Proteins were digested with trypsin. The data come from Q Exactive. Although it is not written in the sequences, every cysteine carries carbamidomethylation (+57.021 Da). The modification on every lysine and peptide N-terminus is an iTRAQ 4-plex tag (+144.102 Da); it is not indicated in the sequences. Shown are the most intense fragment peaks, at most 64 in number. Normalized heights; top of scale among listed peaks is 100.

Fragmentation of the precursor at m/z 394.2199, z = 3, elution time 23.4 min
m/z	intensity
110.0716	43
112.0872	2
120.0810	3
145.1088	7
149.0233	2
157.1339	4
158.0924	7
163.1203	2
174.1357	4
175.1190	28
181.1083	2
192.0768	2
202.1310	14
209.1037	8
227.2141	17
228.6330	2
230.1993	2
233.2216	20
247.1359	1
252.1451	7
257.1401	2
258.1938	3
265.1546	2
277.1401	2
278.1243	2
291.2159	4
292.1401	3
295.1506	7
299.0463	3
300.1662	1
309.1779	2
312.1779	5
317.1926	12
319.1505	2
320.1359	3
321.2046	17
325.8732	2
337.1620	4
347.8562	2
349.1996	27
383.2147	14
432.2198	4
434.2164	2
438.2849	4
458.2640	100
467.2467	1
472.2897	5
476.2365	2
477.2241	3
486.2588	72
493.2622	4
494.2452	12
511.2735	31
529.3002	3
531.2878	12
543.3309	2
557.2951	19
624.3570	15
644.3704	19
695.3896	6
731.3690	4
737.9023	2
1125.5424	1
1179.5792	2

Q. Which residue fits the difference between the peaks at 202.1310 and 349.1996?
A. Taking the difference yields 147.0686, in agreement with phenylalanine (F), residue mass 147.0684.

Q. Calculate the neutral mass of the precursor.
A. 1179.638 Da, found by subtracting 1.00728 from the m/z and multiplying the difference by 3.

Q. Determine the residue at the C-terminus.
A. R = arginine.

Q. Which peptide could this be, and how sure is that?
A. GFHAIQAHR
Estimated confidence: high, 99%
Alternatives: -

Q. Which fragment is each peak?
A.
* 110.0716 = immonium H
* 112.0872 = immonium R-NH3
* 120.0810 = immonium F
* 145.1088 = intact tag
* 158.0924 = y1-NH3
* 174.1357 = a1
* 175.1190 = y1
* 181.1083 = internal HA-CO
* 202.1310 = b1
* 209.1037 = internal HA
* 295.1506 = y2-NH3
* 312.1779 = y2
* 321.2046 = a2
* 337.1620 = internal QAH
* 349.1996 = b2
* 383.2147 = y3
* 458.2640 = a3
* 486.2588 = b3
* 493.2622 = y4-H2O
* 494.2452 = y4-NH3
* 511.2735 = y4
* 529.3002 = a4
* 557.2951 = b4
* 624.3570 = y5
* 695.3896 = y6

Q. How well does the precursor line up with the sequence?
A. The computed m/z is 394.2200; the error is therefore -0.4 ppm.

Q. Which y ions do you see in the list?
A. y1, y2, y3, y4, y5 and y6.

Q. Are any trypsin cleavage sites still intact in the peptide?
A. No missed sites.